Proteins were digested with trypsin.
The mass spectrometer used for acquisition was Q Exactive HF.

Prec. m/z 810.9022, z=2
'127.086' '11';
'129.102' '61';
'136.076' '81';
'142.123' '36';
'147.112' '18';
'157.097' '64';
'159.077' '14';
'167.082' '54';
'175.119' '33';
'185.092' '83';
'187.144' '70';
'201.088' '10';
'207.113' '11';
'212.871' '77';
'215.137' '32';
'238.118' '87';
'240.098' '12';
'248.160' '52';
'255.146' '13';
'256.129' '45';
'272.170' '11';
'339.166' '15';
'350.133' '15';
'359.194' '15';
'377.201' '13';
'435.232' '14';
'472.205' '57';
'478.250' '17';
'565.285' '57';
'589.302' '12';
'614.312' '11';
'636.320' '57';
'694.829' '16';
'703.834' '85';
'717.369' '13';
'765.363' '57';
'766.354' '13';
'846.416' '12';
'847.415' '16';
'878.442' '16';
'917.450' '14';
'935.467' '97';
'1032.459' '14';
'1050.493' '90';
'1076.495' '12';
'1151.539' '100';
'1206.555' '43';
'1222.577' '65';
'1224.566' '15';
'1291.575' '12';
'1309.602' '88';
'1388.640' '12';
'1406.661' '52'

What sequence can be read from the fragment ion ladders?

With m/z 810.9022 and charge 2+, the precursor has a neutral mass of 1619.790 Da.

y ladder from the C-terminus, baseline water + proton = 19.018:
y1 147.112: +128.094 = K
y2 248.160: +101.048 = T
y3 377.201: +129.041 = E
y4 478.250: +101.049 = T
y5 565.285: +87.035 = S
y6 636.320: +71.035 = A
y7 765.363: +129.043 = E
y8 878.442: +113.079 = L/I
y9 935.467: +57.025 = G
y10 1050.493: +115.026 = D
y11 1151.539: +101.046 = T
y12 1222.577: +71.038 = A
y13 1309.602: +87.025 = S
y14 1406.661: +97.059 = P
Remainder from the last y ion to MH+: 214.14 = a gap, perhaps L/I + T

That gives <214.14>PSATDGLEASTETK; these steps do not settle the rest. L = Leu or Ile.

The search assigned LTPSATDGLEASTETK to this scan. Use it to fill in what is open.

214.14 = LT (calculated 214.132)
Whole peptide: calculated 1619.789 Da, measured 1619.790.

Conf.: 0.99
Ions assigned:
1151.539: y11
935.467: y9
1050.493: y10
1309.602: y13
238.118: int. PSA-H2O
703.834: y14(2+)
185.092: int. PS
187.144: a2
1222.577: y12
157.097: int. PS-CO
129.102: y1-H2O
636.320: y6
472.205: int. PSATD
765.363: y7
565.285: y5
167.082: int. PS-H2O
1406.661: y14
248.160: y2
256.129: int. PSA
215.137: b2
147.112: y1
478.250: y4
878.442: y8
694.829: y14-H2O(2+)
359.194: y3-H2O
917.450: y9-H2O
159.077: int. SA
377.201: y3
1388.640: y14-H2O
201.088: int. EA